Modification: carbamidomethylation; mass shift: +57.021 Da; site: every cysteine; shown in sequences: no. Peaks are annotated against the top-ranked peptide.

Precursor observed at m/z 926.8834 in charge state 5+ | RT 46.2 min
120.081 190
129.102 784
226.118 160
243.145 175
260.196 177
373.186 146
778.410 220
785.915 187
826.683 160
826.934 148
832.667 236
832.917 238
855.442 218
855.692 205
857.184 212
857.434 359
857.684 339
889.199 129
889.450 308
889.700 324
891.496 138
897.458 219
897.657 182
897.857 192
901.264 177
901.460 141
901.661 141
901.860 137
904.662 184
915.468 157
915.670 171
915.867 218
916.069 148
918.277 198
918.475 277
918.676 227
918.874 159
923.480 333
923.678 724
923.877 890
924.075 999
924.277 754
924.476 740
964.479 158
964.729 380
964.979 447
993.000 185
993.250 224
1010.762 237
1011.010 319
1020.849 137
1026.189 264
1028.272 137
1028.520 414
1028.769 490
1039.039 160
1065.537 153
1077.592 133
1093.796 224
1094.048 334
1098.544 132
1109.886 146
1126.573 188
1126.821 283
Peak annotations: 260.196 is y2 | 891.496 is y8 | 1077.592 is y10 | 785.915 is y14++ | 778.410 is b13++ | 1020.849 is b26+++ | 120.081 is F immonium
Peptide: KLQIQCVVEDDKVGTDLLEEEITKFEEHVQSVDIAAFNKI, possible
Precursor neutral mass: 4629.381 Da

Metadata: Sample origin: Homo sapiens. Sample details: clinical group: histologically normal; time: fetal; material: ovary; extract: basic reversed-phase peptide fractionation; method: basic reversed-phase fractionation, LTQ Orbitrap Velos; fraction: 18. Method used for fragmentation: HCD.